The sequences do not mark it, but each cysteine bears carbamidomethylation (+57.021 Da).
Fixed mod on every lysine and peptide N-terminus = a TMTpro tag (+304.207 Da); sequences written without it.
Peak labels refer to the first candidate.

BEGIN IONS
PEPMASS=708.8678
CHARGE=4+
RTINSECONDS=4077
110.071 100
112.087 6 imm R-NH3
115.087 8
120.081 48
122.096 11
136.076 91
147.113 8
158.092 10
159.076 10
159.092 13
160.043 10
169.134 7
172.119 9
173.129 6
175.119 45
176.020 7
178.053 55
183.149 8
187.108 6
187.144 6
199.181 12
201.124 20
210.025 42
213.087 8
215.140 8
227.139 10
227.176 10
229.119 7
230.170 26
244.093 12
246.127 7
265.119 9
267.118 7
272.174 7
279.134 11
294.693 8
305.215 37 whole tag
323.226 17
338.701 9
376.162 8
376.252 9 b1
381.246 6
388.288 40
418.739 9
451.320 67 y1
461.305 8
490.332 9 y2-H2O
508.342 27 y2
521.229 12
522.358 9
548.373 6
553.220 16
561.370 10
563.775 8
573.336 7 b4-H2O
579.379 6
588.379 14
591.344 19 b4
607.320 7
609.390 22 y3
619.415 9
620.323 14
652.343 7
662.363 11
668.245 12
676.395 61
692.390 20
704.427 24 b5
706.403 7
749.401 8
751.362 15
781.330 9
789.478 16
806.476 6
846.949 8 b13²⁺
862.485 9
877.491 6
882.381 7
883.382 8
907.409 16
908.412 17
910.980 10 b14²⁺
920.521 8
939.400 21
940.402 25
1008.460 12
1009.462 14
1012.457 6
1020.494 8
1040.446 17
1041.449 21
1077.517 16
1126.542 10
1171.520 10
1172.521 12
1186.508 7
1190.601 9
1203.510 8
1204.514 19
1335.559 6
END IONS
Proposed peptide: AAGSLLTDECRTLQNCETGK, highly likely
Formula: C104[13C]14H200N30[15N]4O41S2
Calculated mass: 2831.4403 Da
Backbone bonds with an ion: 8 of 19
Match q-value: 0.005
Source protein: ADP-ribose glycohydrolase MACROD1 (Macrod1, Q922B1)

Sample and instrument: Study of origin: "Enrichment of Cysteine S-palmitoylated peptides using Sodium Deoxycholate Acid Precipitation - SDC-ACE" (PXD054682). Organisms in this study: Acyrthosiphon pisum and Mus musculus. The study introduces SDC-ACE, an enrichment method for S-palmitoylated peptides based on their co-precipitation with sodium deoxycholate under acidic conditions. It is applied to mouse brain, to six mouse tissues compared by TMTpro labelling, and to brains of diabetic db/db mice versus wild type. Sample conditions: material: tissue membrane protein fraction (pooled TMT mix of six tissues); tmt channels: kidney, heart, brain, liver, brown adipose tissue, white adipose tissue (2 replicates each), tissue mixture; extract: SDC-ACE enriched de-palmitoylated peptides; method: TMTpro labelling, high pH RP fractionation, Orbitrap Exploris 480, HCD; fraction: high pH fraction 04. Digestion of the proteins employed trypsin. Precursor fragmentation: HCD.